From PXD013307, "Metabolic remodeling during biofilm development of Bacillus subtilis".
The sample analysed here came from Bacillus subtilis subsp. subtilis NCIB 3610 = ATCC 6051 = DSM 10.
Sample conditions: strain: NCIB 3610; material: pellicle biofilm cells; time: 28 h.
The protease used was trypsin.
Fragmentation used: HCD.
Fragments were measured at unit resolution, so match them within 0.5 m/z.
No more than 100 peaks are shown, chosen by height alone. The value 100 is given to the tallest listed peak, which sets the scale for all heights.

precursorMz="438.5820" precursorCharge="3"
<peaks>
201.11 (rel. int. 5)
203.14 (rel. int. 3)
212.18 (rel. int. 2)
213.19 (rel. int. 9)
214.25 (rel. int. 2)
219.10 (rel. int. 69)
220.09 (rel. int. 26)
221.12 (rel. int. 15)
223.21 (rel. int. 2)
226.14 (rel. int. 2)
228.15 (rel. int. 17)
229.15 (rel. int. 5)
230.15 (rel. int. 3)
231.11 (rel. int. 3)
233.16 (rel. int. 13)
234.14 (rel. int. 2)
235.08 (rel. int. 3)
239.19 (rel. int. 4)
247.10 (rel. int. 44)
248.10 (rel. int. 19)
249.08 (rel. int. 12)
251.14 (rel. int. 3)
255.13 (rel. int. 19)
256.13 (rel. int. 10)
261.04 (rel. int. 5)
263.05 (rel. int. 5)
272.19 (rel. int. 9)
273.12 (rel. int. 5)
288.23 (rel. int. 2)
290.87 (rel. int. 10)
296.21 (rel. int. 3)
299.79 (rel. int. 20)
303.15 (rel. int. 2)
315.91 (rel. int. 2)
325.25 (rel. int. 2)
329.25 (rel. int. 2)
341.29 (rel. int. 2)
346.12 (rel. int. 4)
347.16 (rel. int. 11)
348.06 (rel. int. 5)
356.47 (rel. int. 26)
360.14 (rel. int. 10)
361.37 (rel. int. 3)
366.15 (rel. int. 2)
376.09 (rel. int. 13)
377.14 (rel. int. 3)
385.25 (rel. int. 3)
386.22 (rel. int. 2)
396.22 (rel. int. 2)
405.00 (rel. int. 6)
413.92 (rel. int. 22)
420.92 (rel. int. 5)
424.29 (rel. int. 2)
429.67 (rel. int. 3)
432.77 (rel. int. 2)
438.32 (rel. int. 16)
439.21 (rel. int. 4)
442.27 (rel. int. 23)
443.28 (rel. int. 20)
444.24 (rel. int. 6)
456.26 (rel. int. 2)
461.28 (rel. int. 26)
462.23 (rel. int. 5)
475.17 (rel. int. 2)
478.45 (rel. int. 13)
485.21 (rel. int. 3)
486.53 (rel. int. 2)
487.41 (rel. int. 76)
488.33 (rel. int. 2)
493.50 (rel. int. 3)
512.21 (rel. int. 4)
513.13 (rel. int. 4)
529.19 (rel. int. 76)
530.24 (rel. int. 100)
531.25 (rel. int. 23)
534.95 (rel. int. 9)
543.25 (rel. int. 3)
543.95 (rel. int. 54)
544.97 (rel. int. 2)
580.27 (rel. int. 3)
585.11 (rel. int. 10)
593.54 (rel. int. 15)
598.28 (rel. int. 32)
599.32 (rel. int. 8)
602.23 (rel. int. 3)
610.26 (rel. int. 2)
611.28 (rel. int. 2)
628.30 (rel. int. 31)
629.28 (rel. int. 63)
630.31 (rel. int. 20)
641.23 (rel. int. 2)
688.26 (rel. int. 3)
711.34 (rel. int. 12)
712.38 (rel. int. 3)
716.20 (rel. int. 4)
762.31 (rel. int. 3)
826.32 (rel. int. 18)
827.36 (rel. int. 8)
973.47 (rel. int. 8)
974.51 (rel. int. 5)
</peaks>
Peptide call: GAVLFDIHTGKR
Match probability: 99%
Runners-up: -
PTMs: none
Chemical formula: C59H96N18O16
Calculated mass: 1312.7252 Da
Explained intensity: 36%
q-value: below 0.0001
Organism: Bacillus subtilis
Stretches of unproven order: K11-R12
Identified fragments:
- y8 2+, 487.41
- y11 2+, 629.28
- y9 2+, 543.95
- y5, 598.28
- y6 2+, 356.47
- y4, 461.28
- y7 2+, 413.92
- y5 2+, 299.79
- y7, 826.32
- b3, 228.15
- y10 2+, 593.54
- y6, 711.34
- y3, 360.14
- y9-H2O 2+, 534.95
- y5 iso1, 599.32
- y8, 973.47
- y7 iso1, 827.36
- y4 iso1, 462.23
- y8 iso1, 974.51
- y6 iso1, 712.38
- y2, 303.15
- b4, 341.29